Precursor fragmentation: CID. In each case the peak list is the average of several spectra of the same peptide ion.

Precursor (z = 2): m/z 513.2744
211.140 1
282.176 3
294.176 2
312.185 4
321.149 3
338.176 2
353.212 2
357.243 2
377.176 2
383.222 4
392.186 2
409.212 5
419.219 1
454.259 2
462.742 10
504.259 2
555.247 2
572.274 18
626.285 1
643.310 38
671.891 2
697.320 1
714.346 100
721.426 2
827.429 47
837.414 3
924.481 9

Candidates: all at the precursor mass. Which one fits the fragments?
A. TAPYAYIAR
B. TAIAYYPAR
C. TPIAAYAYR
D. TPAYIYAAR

Answer: C
Series b and y, matched ions: 3 for A, 2 for B, 11 for C and 3 for D.

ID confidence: 99%
Peak labels:
  714.35 y6
  827.43 y7
  643.31 y5
  572.27 y4
  462.74 y8++
  924.48 y8
  409.21 y3
  383.22 b4
  312.19 b3
  321.15 y2-NH3
  282.18 int. PIA
  392.19 y3-NH3
  555.25 y4-NH3
  504.26 p-H2O++
  377.18 int. AAYA
  353.21 int. PIAA
  454.26 b5
  294.18 b3-H2O
  338.18 y2
  697.32 y6-NH3
  211.14 int. PI
  626.29 y5-NH3
  419.22 int. IAAY